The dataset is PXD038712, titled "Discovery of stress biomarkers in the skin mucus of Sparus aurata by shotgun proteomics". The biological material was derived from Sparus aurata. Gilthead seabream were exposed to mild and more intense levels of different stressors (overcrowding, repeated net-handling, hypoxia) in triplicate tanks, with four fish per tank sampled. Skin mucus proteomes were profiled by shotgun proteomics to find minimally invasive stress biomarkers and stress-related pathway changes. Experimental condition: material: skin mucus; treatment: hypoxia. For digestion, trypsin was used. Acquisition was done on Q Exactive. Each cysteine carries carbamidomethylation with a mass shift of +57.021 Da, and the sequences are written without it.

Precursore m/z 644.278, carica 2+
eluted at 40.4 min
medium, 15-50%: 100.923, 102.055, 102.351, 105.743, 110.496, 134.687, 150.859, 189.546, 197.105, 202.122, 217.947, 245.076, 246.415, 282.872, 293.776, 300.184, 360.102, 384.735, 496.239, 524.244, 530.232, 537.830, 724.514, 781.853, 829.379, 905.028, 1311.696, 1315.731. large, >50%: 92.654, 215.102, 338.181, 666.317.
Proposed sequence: VDEDYAAADYR
Reliability: 99%
Calculated monoisotopic mass: 1286.5415 Da | Bonds covered: 5 of 10 | Protein match: Cytokine receptor-like factor 3 (LOC115575493, A0A671X5X8) | Taxon: Sparus aurata
Matched peaks:
m/z 338.181: y2
m/z 666.317: y6
m/z 215.102: b2
m/z 829.379: y7
m/z 360.102: int. DED
m/z 524.244: y4
m/z 102.055: imm. E